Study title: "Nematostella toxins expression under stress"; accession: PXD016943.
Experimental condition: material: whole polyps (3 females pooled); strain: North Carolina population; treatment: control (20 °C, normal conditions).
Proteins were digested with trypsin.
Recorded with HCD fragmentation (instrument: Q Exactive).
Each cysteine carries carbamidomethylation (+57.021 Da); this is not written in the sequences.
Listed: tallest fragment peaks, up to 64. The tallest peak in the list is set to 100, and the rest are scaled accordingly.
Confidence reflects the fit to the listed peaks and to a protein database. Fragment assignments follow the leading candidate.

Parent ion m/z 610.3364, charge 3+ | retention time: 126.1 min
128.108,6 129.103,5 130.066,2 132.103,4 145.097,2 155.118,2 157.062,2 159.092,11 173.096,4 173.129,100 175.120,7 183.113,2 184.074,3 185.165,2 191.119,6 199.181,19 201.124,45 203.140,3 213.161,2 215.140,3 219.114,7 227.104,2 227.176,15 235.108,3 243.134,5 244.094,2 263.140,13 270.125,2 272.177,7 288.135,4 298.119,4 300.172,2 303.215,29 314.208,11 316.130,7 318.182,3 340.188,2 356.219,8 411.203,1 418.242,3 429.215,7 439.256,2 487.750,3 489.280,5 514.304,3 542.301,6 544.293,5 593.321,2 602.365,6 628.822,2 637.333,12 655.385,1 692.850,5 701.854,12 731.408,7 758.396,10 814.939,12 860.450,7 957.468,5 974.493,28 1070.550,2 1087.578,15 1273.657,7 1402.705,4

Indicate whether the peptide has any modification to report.
Negative.

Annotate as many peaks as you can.
159.092 [immonium W]; 173.129 [a2]; 175.120 [y1]; 183.113 [b2-H2O]; 185.165 [internal VL-CO]; 199.181 [internal LL-CO]; 201.124 [b2]; 213.161 [internal VL]; 215.140 [internal LE-CO]; 227.176 [internal LL]; 243.134 [internal LE]; 244.094 [internal NE]; 272.177 [internal WI-CO]; 288.135 [internal EW-CO]; 298.119 [internal EW-H2O]; 300.172 [internal WI]; 303.215 [y2]; 314.208 [b3]; 316.130 [internal EW]; 356.219 [internal LLE]; 411.203 [internal LEW-H2O]; 418.242 [y3]; 429.215 [internal LEW]; 487.750 [y8++]; 489.280 [y4]; 542.301 [internal LLEW]; 544.293 [y9++]; 602.365 [y5]; 628.822 [y10-NH3++]; 637.333 [y10++]; 692.850 [y11-H2O++]; 701.854 [y11++]; 731.408 [y6]; 758.396 [y12++]; 814.939 [y13++]; 860.450 [y7]; 957.468 [y8-NH3]; 974.493 [y8]; 1070.550 [y9-NH3]; 1087.578 [y9]; 1273.657 [y10]; 1402.705 [y11]

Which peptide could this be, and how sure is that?
- TVLLEWINEELADKR	high

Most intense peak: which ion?
m/z 173.129 is identified as a2, representing the first 2 residues (TV), charge 1+, minus CO.

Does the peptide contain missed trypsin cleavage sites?
missed=1; after K14.

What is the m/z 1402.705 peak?
The ion y11 accounts for m/z 1402.705: the last 11 residues (EWINEELADKR), charge 1+.

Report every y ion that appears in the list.
y1, y2, y3, y4, y5, y6, y7, y8, y9, y10, y11, y12 and y13.